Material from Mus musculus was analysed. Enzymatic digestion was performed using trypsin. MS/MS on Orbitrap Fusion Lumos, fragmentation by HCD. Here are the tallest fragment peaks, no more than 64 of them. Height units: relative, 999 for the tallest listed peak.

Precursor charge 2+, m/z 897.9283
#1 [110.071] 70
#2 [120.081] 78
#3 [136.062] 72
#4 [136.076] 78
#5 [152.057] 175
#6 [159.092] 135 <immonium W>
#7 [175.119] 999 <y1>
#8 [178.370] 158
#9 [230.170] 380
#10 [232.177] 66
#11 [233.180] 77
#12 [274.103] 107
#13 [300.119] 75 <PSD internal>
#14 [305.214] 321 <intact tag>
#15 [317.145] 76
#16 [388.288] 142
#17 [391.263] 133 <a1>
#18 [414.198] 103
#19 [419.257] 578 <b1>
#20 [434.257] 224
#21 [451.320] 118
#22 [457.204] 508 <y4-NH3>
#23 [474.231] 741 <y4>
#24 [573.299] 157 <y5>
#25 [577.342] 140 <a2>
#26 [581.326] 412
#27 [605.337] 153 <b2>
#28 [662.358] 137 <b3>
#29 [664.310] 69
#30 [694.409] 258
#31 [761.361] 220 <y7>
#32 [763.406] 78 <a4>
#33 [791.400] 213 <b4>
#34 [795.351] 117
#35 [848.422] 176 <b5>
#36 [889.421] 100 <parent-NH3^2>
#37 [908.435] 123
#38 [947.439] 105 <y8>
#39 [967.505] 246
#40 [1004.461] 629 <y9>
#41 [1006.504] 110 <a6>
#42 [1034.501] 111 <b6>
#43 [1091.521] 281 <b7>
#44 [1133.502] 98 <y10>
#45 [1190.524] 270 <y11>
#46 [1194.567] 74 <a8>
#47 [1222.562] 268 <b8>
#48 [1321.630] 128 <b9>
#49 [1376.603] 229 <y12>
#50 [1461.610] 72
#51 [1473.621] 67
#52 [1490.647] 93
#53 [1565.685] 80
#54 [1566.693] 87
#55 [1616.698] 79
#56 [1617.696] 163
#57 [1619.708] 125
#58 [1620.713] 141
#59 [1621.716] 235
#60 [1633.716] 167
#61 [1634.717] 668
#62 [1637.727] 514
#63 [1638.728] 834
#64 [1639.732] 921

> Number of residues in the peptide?
13 residues in total.

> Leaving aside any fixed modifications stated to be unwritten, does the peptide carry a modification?
Yes, the peptide is modified: a TMTpro tag on the N-terminus.

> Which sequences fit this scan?
(tmtpro)-NWGEGWGMVPSDR (confidence 99%)

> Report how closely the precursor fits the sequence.
Using the theoretical m/z of 897.9313, one obtains an error of -3.3 ppm.